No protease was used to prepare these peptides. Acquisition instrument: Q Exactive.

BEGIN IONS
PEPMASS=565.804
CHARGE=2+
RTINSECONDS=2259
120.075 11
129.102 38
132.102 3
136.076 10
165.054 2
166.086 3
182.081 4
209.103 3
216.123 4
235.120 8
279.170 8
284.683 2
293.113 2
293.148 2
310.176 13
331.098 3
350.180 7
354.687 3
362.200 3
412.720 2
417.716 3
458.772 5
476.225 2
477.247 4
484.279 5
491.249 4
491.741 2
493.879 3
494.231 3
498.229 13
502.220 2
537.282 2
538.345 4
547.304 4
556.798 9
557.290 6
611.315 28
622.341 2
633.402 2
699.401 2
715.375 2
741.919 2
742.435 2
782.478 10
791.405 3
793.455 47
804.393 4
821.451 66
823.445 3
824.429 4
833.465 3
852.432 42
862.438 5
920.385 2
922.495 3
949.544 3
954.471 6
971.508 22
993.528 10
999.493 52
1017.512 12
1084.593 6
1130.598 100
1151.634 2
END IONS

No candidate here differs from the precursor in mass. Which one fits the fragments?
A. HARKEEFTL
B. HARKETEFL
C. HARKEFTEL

HARKETEFL, candidate B. Matched b and y ion counts: 6 for A, 9 for B and 6 for C.

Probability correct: 0.99
Peak labels:
m/z 132.102: y_1
m/z 279.170: y_2
m/z 922.495: y_7
m/z 993.528: y_8
m/z 209.103: b_2
m/z 622.341: b_5
m/z 362.200: b_6++
m/z 852.432: b_7
m/z 999.493: b_8
m/z 491.249: y_4-H2O
m/z 417.716: b_7-H2O++
m/z 491.741: b_8-NH3++
m/z 971.508: a_8
m/z 556.798: prec-H2O++
m/z 557.290: prec-NH3++
m/z 1130.598: prec
Probable second peptide in the scan: RPEDLPIKY (2+, m/z 565.82): y_1 182.081, y_2 310.176, b_4 498.229, b_5 611.315, b_7 821.451, b_8 949.544